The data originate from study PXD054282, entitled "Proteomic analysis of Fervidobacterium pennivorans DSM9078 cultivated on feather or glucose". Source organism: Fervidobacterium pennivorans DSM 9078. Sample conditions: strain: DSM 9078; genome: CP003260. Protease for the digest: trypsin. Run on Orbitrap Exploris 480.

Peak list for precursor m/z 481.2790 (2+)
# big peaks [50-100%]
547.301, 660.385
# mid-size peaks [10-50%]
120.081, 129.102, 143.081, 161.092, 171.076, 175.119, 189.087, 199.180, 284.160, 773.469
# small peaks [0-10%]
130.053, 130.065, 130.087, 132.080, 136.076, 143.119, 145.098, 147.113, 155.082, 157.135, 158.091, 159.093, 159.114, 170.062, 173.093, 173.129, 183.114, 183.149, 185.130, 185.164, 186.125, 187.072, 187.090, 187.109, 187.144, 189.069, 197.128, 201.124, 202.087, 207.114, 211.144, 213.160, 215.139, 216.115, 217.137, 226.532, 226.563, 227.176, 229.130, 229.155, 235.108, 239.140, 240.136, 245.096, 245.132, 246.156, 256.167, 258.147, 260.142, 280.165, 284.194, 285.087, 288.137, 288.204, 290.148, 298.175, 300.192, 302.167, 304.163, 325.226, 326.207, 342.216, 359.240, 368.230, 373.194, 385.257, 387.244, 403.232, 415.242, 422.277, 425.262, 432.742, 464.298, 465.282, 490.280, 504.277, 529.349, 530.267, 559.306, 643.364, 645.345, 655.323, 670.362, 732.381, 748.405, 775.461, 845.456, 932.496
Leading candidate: STLLGMIAR
Certainty: very strong
Mods: none; Calculated mass: 960.5426 Da; Error: +0.8 ppm; Bond coverage: 7 of 8; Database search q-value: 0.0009; Protein match: Type III secretion system ATPase, FliI/YscN (Ferpe_0492, H9UAT7); Residues: 182-190; Measured neutral mass: 960.543 Da
Peak annotations:
m/z 175.119: y1+
m/z 246.156: y2+
m/z 359.240: y3+
m/z 490.280: y4+
m/z 547.301: y5+
m/z 660.385: y6+
m/z 773.469: y7+
m/z 189.087: b2+
m/z 302.167: b3+
m/z 158.091: y1-NH3+
m/z 229.130: y2-NH3+
m/z 342.216: y3-NH3+
m/z 643.364: y6-NH3+
m/z 171.076: b2-H2O+
m/z 284.160: b3-H2O+
m/z 161.092: a2+
m/z 157.135: int(IA-CO)
m/z 185.130: int(IA)
m/z 187.144: int(TL-CO)
m/z 189.069: int(GM)
m/z 197.128: int(TL-H2O)
m/z 199.180: int(LL-CO)
m/z 215.139: int(TL)
m/z 217.137: int(MI-CO)
m/z 227.176: int(LL)
m/z 245.132: int(MI)